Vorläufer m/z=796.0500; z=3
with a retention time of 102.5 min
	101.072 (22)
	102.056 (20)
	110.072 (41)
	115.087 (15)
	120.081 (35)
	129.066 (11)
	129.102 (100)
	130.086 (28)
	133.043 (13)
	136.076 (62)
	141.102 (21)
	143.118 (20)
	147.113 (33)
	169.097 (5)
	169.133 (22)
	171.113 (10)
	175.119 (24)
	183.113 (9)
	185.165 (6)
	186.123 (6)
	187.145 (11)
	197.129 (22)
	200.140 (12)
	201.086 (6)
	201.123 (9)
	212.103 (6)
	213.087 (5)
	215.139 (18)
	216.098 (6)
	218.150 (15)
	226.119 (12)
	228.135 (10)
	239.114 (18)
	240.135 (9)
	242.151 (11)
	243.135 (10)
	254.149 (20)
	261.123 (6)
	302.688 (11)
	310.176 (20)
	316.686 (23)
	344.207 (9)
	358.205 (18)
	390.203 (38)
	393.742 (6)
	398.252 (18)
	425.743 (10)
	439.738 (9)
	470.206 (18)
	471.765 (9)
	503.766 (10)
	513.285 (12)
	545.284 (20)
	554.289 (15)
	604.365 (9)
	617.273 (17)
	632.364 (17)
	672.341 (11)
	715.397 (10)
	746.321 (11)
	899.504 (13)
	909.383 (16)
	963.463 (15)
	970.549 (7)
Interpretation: LQRPHM[+15.9949]VQTLEQYEFC[+57.0215]YK
Probability correct: 0.99
Close rivals: none found
Modified residues: oxidation on M6 and carbamidomethylation on C16
Formula: C106H160N28O31S2
Calculated monoisotopic mass: 2385.1246 Da
Precursor error: +1.5 ppm
Share of listed intensity explained: 65%
Cleavages seen: 13 of 17
Residues the ladder does not order: L1-Q2, P4-H5, L10-Q12
Fragment annotation:
101.07 → imm Q
102.06 → imm E
110.07 → imm H
120.08 → imm F
129.10 → y1-H2O
130.09 → y1-NH3
133.04 → imm C(cam)
136.08 → imm Y
147.11 → y1
187.15 → internal TL-CO
197.13 → internal TL-H2O
200.14 → internal VQ-CO
215.14 → internal TL
228.14 → internal VQ
242.15 → b2
243.14 → internal LE
310.18 → y2
316.69 → b5 2+
390.20 → b6 2+
398.25 → b3
439.74 → b7 2+
470.21 → y3
503.77 → b8 2+
545.28 → b9-H2O 2+
554.29 → b9 2+
604.37 → a5
617.27 → y4
632.36 → b5
715.40 → b6-CH4SO
746.32 → y5
909.38 → y6

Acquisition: The sample analysed here came from Homo sapiens. Recorded for this sample: material: peripheral blood mononuclear cells; treatment: inflammatory stimulation; extract: cytoplasmic protein fraction; method: Q Exactive, shotgun LC-MS/MS. The protein sample was treated with trypsin for digestion. Fragment ions were generated by HCD.